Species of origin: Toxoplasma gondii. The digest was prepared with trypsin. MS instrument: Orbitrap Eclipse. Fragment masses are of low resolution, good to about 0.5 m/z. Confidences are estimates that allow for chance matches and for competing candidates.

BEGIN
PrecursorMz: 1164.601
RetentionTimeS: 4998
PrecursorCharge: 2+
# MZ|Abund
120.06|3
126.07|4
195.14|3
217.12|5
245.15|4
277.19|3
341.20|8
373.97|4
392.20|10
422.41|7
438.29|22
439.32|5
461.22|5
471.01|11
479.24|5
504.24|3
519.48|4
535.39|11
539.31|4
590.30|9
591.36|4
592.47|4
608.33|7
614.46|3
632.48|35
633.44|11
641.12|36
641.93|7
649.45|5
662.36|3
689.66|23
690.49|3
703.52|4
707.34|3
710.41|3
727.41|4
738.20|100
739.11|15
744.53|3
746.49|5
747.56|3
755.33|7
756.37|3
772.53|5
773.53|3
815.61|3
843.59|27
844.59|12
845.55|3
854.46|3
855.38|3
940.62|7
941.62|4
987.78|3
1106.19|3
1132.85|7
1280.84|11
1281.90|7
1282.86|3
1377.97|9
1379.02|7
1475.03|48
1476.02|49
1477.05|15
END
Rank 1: SEFDEFVPPPPVGGAVAPPPPPK
Estimated probability: 99%
Modifications: none; Molecular formula: C111H162N24O31; Intensity explained: 69%; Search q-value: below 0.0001; Taxon: Toxoplasma gondii; Precursor neutral mass: 2327.187 Da; Residues whose order the peaks leave open: S1-E2, F3-D4, P11-V12, G13-V16, P21-K23
Assigned peaks: 120.06 = imm(F), 217.12 = b2, 341.20 = y3, 438.29 = y4, 439.32 = y4 isotope, 461.22 = b4-18, 479.24 = b4, 535.39 = y5, 590.30 = b5-18, 591.36 = b5-18 isotope, 592.47 = y13^2+, 608.33 = b5, 614.46 = y6-18, 632.48 = y6, 633.44 = y6 isotope, 641.12 = y14^2+, 689.66 = y15^2+, 703.52 = y7, 727.41 = a6, 738.20 = y16^2+, 755.33 = b6, 756.37 = b6 isotope, 854.46 = b7, 987.78 = y11, 1280.84 = y14, 1281.90 = y14 isotope, 1377.97 = y15, 1379.02 = y15 isotope, 1475.03 = y16, 1476.02 = y16 isotope